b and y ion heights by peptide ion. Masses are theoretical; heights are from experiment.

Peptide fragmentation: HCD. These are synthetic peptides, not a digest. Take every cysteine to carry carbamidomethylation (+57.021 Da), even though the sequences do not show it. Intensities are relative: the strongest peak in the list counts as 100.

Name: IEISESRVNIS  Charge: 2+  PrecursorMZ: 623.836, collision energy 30
106.050 [1] y1
219.134 [5] y2
243.134 [100] b2
356.218 [7] b3
443.250 [2] b4
502.772 [2] y9^2+
514.772 [9] b9^2+
571.314 [2] b10^2+
588.346 [3] y5
675.378 [19] y6
804.421 [16] y7
815.426 [5] b7
891.453 [70] y8
914.494 [5] b8
1004.537 [69] y9
1028.537 [20] b9
1133.580 [13] y10

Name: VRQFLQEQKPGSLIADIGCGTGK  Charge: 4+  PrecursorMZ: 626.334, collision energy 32
147.113 [3] y1
204.134 [8] y2
256.177 [5] b2
266.156 [1] b4^2+
305.182 [6] y3
322.698 [2] b5^2+
346.673 [6] y7^2+
362.203 [10] y4
384.235 [3] b3
386.727 [2] b6^2+
439.705 [2] y9^2+
451.248 [2] b7^2+
496.247 [2] y10^2+
522.234 [16] y5
531.304 [13] b4
579.255 [100] y6
627.851 [1] b10^2+
644.388 [20] b5
656.362 [3] b11^2+
673.343 [1] y14^2+
692.340 [29] y7
699.878 [11] b12^2+
737.390 [2] y15^2+
756.420 [56] b13^2+
772.446 [22] b6
801.419 [1] y16^2+
807.367 [40] y8
812.962 [15] b14^2+
848.481 [3] b15^2+
878.404 [42] y9
901.489 [13] b7
905.994 [44] b16^2+
991.488 [4] y10
1029.548 [22] b8
1157.643 [9] b9
1345.678 [1] y14

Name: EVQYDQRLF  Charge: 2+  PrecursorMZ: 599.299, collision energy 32
166.086 [100] y1
229.118 [11] b2
279.170 [3] y2
357.177 [8] b3
421.214 [3] y6^2+
435.271 [11] y3
563.330 [58] y4
678.357 [42] y5
841.420 [70] y6
969.479 [45] y7

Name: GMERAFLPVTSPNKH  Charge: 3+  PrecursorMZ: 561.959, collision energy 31
156.077 [24] y1
248.137 [5] y4^2+
284.172 [4] y2
291.653 [9] y5^2+
342.177 [9] y6^2+
346.663 [8] b6^2+
391.711 [1] y7^2+
398.215 [2] y3
403.205 [20] b7^2+
440.238 [55] y8^2+
451.731 [60] b8^2+
474.213 [4] b4
495.267 [34] y4
496.780 [3] y9^2+
501.265 [4] b9^2+
545.250 [3] b5
551.789 [4] b10^2+
582.299 [21] y5
683.347 [62] y6
692.318 [37] b6
748.404 [2] y13^2+
782.416 [13] y7
805.403 [100] b7
879.468 [26] y8
1001.524 [9] b9
1102.571 [2] b10
1189.603 [2] b11

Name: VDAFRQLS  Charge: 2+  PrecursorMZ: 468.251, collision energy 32
106.050 [11] y1
215.103 [41] b2
219.134 [3] y2
286.140 [6] b3
347.193 [1] y3
359.188 [2] b6^2+
503.294 [21] y4
589.309 [8] b5
650.362 [29] y5
717.368 [20] b6
721.399 [100] y6
830.452 [3] b7
836.426 [99] y7

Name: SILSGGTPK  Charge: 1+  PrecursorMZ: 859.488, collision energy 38
147.113 [22] y1
201.123 [60] b2
244.166 [100] y2
314.207 [11] b3
345.213 [9] y3
401.239 [3] b4
459.256 [10] y5
515.282 [2] b6
546.288 [10] y6
659.372 [6] y7

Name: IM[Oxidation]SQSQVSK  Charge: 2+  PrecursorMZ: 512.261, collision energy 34
147.113 [10] y1
234.145 [29] y2
261.127 [16] b2
333.213 [14] y3
348.159 [3] b3
455.719 [10] y8^2+
461.272 [7] y4
548.304 [33] y5
676.362 [9] y6
691.308 [2] b6
763.394 [100] y7
790.376 [1] b7
910.430 [34] y8

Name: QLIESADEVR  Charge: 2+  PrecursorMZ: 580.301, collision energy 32
175.119 [12] y1
242.150 [28] b2
274.187 [27] y2
355.234 [11] b3
403.230 [21] y3
459.730 [1] y8^2+
518.257 [15] y4
589.294 [25] y5
676.326 [85] y6
805.369 [100] y7
918.453 [92] y8
1031.537 [7] y9

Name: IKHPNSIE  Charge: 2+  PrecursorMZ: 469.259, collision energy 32
148.060 [100] y1
242.186 [25] b2
261.145 [14] y2
339.190 [32] b6^2+
379.245 [31] b3
395.732 [11] b7^2+
559.272 [31] y5
590.341 [14] b5
677.373 [71] b6
696.331 [15] y6
790.457 [22] b7
824.426 [16] y7